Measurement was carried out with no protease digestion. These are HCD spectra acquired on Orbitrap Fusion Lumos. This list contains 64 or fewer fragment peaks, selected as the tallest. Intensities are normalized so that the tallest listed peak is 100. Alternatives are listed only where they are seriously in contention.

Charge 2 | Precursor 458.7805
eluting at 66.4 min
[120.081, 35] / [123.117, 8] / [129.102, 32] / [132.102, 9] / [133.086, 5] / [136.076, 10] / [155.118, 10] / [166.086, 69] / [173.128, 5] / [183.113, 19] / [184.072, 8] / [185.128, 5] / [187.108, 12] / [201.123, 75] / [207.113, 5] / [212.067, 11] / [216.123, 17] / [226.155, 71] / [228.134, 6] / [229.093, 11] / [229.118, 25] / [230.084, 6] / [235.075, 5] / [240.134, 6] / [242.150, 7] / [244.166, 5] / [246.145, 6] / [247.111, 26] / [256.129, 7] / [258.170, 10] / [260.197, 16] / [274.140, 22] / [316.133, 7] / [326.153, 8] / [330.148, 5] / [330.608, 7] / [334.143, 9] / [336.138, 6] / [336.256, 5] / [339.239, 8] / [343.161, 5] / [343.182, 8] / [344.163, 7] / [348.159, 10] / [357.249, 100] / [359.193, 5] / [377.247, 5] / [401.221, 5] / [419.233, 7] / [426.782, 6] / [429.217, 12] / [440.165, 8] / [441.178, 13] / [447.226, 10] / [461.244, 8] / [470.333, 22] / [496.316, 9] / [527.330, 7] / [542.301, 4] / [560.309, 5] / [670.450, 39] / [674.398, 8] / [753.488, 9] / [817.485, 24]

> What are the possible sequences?
  VM(ox)SILPKI [99%]

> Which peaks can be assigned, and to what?
132.102: y1
183.113: b2-CH4SO
247.111: b2
260.197: y2
316.133: b3-H2O
330.148: int. M(ox)SI-H2O
334.143: b3
339.239: y3-H2O
348.159: int. M(ox)SI
357.249: y3
419.233: a4
426.782: p-CH4SO++
429.217: b4-H2O
447.226: b4
461.244: int. M(ox)SIL
470.333: y4
496.316: b5-CH4SO
542.301: b5-H2O
560.309: b5
670.450: y6
753.488: y7-CH4SO
817.485: y7

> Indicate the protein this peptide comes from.
Serine incorporator 1 (SERINC1, Q9NRX5), residues 245 to 252.

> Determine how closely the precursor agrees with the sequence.
Against the calculated m/z of 458.7804, the error is +0.1 ppm.

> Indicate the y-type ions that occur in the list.
y1, y2, y3, y4, y6 and y7.